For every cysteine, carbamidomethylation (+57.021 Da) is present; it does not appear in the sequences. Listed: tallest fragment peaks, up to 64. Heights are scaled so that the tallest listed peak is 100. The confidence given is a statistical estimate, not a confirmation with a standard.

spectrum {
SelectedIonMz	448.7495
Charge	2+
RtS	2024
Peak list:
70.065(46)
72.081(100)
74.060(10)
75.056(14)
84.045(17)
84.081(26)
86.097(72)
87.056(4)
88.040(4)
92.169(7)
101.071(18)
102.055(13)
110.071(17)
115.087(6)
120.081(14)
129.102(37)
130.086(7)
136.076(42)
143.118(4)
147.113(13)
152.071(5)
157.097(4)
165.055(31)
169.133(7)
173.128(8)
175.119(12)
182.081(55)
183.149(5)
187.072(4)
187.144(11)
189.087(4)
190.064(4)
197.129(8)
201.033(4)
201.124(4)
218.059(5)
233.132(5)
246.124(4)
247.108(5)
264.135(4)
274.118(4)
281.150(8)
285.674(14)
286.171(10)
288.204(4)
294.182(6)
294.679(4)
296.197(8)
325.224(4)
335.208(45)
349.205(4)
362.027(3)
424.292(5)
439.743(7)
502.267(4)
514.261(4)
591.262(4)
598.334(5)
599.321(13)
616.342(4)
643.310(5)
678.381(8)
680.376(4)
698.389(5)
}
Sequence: unidentified

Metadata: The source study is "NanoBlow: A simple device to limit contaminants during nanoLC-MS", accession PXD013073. Sampled organism(s): Mus musculus. Digestion was done with trypsin. Mass spectrometer: Q Exactive. Fragmentation method: HCD.